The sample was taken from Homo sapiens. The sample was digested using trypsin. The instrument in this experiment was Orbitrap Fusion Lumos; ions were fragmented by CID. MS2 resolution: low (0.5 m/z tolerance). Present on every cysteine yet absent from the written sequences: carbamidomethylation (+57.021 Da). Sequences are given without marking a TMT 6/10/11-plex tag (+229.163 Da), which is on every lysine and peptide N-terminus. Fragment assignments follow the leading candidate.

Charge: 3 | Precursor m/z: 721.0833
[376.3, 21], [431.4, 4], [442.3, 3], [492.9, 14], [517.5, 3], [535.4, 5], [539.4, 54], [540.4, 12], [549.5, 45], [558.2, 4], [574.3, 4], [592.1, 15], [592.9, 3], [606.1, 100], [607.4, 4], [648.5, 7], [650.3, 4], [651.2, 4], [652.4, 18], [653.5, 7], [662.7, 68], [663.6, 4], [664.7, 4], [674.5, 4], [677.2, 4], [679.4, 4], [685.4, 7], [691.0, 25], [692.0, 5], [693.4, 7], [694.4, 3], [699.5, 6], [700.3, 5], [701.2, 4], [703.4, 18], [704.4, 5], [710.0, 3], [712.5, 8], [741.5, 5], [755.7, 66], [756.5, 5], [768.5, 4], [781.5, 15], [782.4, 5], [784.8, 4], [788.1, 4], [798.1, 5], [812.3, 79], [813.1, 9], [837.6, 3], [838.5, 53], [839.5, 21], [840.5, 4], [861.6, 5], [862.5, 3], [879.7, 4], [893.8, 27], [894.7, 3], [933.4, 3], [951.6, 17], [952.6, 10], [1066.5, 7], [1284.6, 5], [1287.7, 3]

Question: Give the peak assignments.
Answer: 376.3 (y1 +K), 539.4 (y2 +Y), 652.4 (y3 +L), 781.5 (y4 +E), 838.5 (y5 +G), 951.6 (y6 +I), 788.1 (y11^2), 837.6 (b5), 492.9 (b6^2 +M(+15.99)), 549.5 (b7^2 +L), 606.1 (b8^2 +L), 691.0 (b10^2 +IG), 755.7 (b11^2 +E), 812.3 (b12^2 +L), 893.8 (b13^2 +Y), 662.7 (b9^2 or y9^2), 540.4 (y2 M+1), 653.5 (y3 M+1), 782.4 (y4 M+1), 839.5 (y5 M+1), 952.6 (y6 M+1)

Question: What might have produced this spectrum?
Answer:
- DLEHLM(+15.99)LLIGELYK, confident